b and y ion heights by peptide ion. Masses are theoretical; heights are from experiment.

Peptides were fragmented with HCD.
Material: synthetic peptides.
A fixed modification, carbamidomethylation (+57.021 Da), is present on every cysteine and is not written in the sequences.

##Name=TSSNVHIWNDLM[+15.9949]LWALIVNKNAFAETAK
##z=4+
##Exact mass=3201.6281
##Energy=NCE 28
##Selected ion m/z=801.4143
m/z	norm. int.	Ion
147.113	207	y(1)+
189.087	214	b(2)+
218.150	96	y(2)+
319.198	119	y(3)+
448.240	79	y(4)+
519.277	138	y(5)+
577.765	442	b(10)++
596.820	81	y(11)++
626.289	271	b(6)+
634.307	200	b(11)++
653.362	294	y(12)++
666.346	219	y(6)+
707.825	149	b(12)++
709.904	285	y(13)++
737.383	230	y(7)+
739.373	279	b(7)+
745.422	1000	y(14)++
764.367	81	b(13)++
838.462	746	y(15)++
851.426	272	y(8)+
857.406	106	b(14)++
895.004	577	y(16)++
905.476	444	y(23)+++
925.453	149	b(8)+
949.467	127	b(16)++
968.522	385	y(17)++
979.521	192	y(9)+
1005.523	201	y(26)+++
1019.515	83	b(27)+++
1034.534	77	y(27)+++
1093.564	299	y(10)+
1154.522	309	b(10)+
1192.632	293	y(11)+
1233.634	112	b(21)++
1305.716	148	y(12)+
1357.710	161	y(23)++
//

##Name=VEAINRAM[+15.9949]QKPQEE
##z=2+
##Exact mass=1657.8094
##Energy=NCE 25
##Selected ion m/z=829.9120
m/z	norm. int.	Ion
229.118	45	b(2)+
277.103	7	y(2)+
300.155	71	b(3)+
405.162	23	y(3)+
413.239	19	b(4)+
502.214	1000	y(4)+
623.796	15	y(10)++
627.835	67	b(11)++
630.309	106	y(5)+
680.338	27	y(11)++
691.864	148	b(12)++
715.856	301	y(12)++
754.421	51	b(7)+
756.385	349	b(13)++
758.368	48	y(6)+
780.378	37	y(13)++
901.456	66	b(8)+
905.403	24	y(7)+
976.440	20	y(8)+
1029.515	107	b(9)+
1157.609	624	b(10)+
1246.584	22	y(10)+
//

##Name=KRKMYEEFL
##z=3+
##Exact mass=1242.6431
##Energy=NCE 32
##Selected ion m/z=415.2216
m/z	norm. int.	Ion
132.102	1000	y(1)+
279.170	94	y(2)+
285.203	66	b(2)+
354.205	124	b(5)++
413.298	37	b(3)+
418.726	286	b(6)++
483.247	688	b(7)++
544.339	117	b(4)+
556.781	229	b(8)++
707.402	136	b(5)+
836.445	189	b(6)+
965.487	242	b(7)+
//

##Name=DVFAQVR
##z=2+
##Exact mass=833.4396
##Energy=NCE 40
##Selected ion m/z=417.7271
m/z	norm. int.	Ion
175.119	397	y(1)+
215.103	135	b(2)+
274.187	110	y(2)+
402.246	254	y(3)+
473.283	698	y(4)+
620.352	1000	y(5)+
//

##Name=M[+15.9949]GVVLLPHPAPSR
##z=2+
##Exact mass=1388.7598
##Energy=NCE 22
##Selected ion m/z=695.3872
m/z	norm. int.	Ion
304.133	312	b(3)+
359.204	138	y(3)+
403.201	190	b(4)+
494.290	44	y(9)++
516.285	233	b(5)+
516.289	233	b(10)++
527.294	253	y(5)+
543.825	80	y(10)++
629.369	411	b(6)+
761.405	1000	y(7)+
863.481	167	b(8)+
874.489	274	y(8)+
987.573	250	y(9)+
1031.571	108	b(10)+
1086.642	275	y(10)+
//

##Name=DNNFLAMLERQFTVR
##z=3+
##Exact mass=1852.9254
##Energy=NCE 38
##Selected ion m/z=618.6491
m/z	norm. int.	Ion
175.119	335	y(1)+
230.077	375	b(2)+
274.187	21	y(2)+
344.120	112	b(3)+
375.235	35	y(3)+
403.735	180	y(6)++
468.257	52	y(7)++
491.188	34	b(4)+
522.303	73	y(4)+
524.799	137	y(8)++
590.319	282	y(9)++
625.837	1000	y(10)++
650.362	100	y(5)+
682.379	778	y(11)++
755.914	383	y(12)++
806.463	8	y(6)+
812.935	271	y(13)++
//

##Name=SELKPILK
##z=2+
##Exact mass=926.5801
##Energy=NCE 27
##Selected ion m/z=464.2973
m/z	norm. int.	Ion
147.113	687	y(1)+
217.082	1000	b(2)+
260.197	210	y(2)+
299.718	7	y(5)++
330.166	165	b(3)+
334.703	14	b(6)++
356.260	693	y(6)++
373.281	19	y(3)+
391.245	9	b(7)++
420.781	124	y(7)++
458.261	46	b(4)+
470.334	702	y(4)+
555.314	21	b(5)+
598.429	350	y(5)+
668.398	208	b(6)+
711.513	729	y(6)+
781.482	284	b(7)+
840.555	20	y(7)+
//

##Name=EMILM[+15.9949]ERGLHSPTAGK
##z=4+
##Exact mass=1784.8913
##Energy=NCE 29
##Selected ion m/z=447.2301
m/z	norm. int.	Ion
147.113	203	y(1)+
204.134	111	y(2)+
233.126	19	y(7)+++
237.140	185	y(5)++
261.090	26	b(2)+
275.171	118	y(3)+
280.656	75	y(6)++
349.185	112	y(7)++
376.219	129	y(4)+
384.876	64	y(11)+++
409.539	18	b(10)+++
433.887	298	y(12)+++
471.582	1000	y(13)+++
473.272	526	y(5)+
509.277	519	y(14)+++
512.288	45	y(10)++
552.957	47	y(15)+++
560.304	319	y(6)+
576.810	161	y(11)++
613.805	18	b(10)++
650.327	209	y(12)++
657.321	23	b(11)++
697.363	68	y(7)+
706.869	140	y(13)++
756.371	71	b(13)++
//

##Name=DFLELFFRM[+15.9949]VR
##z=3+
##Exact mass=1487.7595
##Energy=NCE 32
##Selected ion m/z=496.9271
m/z	norm. int.	Ion
175.119	84	y(1)+
263.103	197	b(2)+
274.187	9	y(2)+
362.700	16	y(5)++
376.187	17	b(3)+
421.223	7	y(3)+
436.234	49	y(6)++
492.776	230	y(7)++
505.229	5	b(4)+
557.297	547	y(8)++
613.839	1000	y(9)++
687.374	15	y(10)++
724.392	5	y(5)+
//

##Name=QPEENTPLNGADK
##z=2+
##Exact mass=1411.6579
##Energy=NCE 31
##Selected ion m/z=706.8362
m/z	norm. int.	Ion
147.113	228	y(1)+
226.119	87	b(2)+
262.140	286	y(2)+
333.177	125	y(3)+
355.161	50	b(3)+
357.693	33	y(7)++
390.198	312	y(4)+
408.217	36	y(8)++
504.241	320	y(5)+
617.325	91	y(6)+
642.807	89	y(12)++
714.378	1000	y(7)+
815.426	285	y(8)+
929.469	264	y(9)+
1058.511	117	y(10)+
1187.554	198	y(11)+
1284.607	32	y(12)+
//

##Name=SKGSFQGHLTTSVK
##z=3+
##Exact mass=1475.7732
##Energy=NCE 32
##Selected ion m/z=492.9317
m/z	norm. int.	Ion
147.113	476	y(1)+
216.134	279	b(2)+
246.181	69	y(2)+
273.156	28	b(3)+
333.213	53	y(3)+
393.229	72	y(7)++
415.201	73	b(8)++
421.740	44	y(8)++
434.261	57	y(4)+
471.743	33	b(9)++
485.769	61	y(9)++
522.267	60	b(10)++
535.309	182	y(5)+
559.304	164	y(10)++
572.791	45	b(11)++
602.820	86	y(11)++
616.307	82	b(12)++
631.330	1000	y(12)++
648.393	181	y(6)+
785.452	92	y(7)+
829.395	37	b(8)+
842.473	207	y(8)+
970.532	36	y(9)+
//